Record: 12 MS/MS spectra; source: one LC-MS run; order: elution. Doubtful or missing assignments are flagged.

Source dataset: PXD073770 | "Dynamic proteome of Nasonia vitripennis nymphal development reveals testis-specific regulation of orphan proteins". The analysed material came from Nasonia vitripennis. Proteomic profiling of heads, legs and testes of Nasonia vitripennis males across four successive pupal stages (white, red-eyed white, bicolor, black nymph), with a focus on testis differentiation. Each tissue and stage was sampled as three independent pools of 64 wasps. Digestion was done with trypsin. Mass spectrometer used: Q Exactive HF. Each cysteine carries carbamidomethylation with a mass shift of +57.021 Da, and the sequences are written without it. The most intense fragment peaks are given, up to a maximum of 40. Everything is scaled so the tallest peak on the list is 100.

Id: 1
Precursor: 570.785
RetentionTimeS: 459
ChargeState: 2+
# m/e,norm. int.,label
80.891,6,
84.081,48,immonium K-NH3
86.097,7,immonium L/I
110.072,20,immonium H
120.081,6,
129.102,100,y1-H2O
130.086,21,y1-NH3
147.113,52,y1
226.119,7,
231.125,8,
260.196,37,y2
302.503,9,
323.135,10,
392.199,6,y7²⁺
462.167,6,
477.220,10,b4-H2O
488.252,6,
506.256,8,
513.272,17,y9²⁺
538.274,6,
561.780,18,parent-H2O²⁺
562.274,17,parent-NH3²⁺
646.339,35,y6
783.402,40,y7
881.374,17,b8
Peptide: DNKHGEAELK (confidence 90%)
Mods: none
Precursor neutral mass: 1139.555 Da
Stretches of unproven order: N2-K3, G5-E8

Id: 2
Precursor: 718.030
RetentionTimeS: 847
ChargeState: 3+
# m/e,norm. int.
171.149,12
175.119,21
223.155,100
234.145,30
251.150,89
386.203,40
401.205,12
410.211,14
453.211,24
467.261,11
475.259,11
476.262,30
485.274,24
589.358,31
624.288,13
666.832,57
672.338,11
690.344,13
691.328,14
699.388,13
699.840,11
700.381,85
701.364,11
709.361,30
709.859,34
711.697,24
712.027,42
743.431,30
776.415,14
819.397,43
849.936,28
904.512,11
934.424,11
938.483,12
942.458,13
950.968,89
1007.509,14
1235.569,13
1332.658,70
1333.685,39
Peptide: unidentified
Precursor neutral mass: 2151.068 Da

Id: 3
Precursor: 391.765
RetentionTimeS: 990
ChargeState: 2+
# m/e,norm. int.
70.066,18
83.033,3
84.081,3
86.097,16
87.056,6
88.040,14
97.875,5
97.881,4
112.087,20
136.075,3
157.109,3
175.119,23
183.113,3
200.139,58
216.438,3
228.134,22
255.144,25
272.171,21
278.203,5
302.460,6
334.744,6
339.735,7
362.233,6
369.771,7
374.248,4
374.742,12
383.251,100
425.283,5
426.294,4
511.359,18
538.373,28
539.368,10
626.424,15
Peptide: unknown
Precursor neutral mass: 781.515 Da

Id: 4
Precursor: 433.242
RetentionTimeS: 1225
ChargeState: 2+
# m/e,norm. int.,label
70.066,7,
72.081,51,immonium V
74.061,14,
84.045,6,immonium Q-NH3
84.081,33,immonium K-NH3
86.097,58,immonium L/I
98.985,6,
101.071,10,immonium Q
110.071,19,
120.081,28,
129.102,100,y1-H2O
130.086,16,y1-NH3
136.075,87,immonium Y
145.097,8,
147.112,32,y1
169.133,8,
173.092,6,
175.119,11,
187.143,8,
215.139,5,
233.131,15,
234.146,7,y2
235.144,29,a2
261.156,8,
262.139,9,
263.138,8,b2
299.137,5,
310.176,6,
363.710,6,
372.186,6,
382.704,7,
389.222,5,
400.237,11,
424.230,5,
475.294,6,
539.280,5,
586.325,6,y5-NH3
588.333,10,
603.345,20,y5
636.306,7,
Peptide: VYQQLSK (confidence 75%)
Precursor neutral mass: 864.469 Da

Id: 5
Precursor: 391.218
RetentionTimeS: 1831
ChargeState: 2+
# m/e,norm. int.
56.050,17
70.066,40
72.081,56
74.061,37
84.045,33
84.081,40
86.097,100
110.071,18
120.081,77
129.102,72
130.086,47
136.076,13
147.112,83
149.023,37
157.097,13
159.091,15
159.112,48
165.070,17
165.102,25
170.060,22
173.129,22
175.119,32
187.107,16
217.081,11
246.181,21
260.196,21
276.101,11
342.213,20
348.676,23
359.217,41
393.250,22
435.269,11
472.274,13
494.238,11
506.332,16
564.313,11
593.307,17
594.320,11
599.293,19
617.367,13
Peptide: no peptide assigned
Precursor neutral mass: 780.421 Da

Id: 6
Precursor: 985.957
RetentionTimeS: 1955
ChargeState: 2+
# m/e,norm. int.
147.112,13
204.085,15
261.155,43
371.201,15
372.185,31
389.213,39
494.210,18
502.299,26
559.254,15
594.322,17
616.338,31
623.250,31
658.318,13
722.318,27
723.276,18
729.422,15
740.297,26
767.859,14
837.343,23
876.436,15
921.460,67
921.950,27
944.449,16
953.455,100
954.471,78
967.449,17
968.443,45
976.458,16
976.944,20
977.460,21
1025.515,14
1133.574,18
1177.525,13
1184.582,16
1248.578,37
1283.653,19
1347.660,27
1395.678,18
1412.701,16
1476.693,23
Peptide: unassigned
Precursor neutral mass: 1969.899 Da
Several fragments fit a peptide of similar m/z: M(+15.99)SMKEVDEQM(+15.99)LNIQNK [z=2] - y1 = 147.11, y2 = 261.16, y3 = 389.21, b4 = 494.21, y4 = 502.30, y5 = 616.34, b5 = 623.25, b6 = 722.32, y6 = 729.42, b7 = 837.34, y11 = 1347.66, y12 = 1476.69

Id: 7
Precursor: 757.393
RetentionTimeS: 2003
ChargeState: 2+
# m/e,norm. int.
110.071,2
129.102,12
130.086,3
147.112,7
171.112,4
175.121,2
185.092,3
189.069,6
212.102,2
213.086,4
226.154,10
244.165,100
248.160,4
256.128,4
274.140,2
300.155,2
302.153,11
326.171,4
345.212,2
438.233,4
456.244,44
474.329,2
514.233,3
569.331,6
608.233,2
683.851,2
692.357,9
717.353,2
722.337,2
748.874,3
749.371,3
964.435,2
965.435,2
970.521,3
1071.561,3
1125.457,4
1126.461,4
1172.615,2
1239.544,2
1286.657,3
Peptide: not identified
Precursor neutral mass: 1512.771 Da

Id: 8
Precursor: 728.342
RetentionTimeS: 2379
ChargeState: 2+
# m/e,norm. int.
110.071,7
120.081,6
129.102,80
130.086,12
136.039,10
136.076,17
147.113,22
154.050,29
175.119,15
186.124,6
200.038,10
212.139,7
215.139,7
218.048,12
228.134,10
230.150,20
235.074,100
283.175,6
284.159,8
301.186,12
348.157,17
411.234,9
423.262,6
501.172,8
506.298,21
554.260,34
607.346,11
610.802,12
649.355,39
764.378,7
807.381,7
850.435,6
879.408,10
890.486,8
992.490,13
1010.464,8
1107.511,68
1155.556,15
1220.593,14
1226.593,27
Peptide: unknown
Precursor neutral mass: 1454.669 Da
Several fragments fit a peptide of similar m/z: TKAYLDDPEYIK [z=2] - y1 = 147.11, b2 = 230.15, b3 = 301.19, y3 = 423.26, y5 = 649.36, y6 = 764.38, y7 = 879.41, y8 = 992.49, y9 = 1155.56, y10 = 1226.59

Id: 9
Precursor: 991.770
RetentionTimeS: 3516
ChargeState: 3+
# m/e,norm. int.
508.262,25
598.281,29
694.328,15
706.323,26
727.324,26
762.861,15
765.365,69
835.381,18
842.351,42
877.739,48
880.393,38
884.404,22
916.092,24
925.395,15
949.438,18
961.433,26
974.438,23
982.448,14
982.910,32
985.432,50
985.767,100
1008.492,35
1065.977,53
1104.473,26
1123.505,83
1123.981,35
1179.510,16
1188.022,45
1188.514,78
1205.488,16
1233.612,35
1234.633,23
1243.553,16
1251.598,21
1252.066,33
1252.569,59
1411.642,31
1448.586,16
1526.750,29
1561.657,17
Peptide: no reliable match
Precursor neutral mass: 2972.288 Da

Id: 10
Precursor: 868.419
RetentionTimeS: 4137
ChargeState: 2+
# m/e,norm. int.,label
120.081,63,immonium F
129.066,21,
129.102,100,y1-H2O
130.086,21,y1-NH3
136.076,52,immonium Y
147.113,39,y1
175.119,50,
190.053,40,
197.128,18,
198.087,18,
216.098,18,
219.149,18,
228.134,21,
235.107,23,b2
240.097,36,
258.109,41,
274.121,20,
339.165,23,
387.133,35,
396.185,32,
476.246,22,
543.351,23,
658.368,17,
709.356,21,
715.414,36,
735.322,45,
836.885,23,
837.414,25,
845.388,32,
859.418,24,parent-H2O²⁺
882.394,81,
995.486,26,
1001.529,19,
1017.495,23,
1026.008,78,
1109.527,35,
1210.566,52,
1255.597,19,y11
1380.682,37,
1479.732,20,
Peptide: YAFVGDYSGQIQM(+15.99)LK (confidence 55%)
Precursor neutral mass: 1734.823 Da

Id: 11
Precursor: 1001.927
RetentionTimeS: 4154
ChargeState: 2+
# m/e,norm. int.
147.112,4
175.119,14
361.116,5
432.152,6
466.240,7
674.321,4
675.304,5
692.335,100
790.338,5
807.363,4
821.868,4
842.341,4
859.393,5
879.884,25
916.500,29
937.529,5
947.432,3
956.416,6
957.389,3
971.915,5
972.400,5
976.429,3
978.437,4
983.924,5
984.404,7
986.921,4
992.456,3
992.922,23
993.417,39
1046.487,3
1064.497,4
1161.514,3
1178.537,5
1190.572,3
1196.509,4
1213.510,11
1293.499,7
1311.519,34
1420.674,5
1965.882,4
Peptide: no peptide assigned
Precursor neutral mass: 2001.839 Da

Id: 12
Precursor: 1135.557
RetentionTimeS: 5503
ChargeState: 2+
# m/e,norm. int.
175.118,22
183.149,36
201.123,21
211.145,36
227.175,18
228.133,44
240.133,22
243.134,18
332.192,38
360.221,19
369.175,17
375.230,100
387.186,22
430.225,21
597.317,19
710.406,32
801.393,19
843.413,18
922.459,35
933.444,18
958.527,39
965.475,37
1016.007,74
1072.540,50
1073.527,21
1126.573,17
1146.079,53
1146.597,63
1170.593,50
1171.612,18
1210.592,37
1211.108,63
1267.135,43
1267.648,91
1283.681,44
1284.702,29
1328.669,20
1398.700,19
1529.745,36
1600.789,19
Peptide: none found
Precursor neutral mass: 2269.099 Da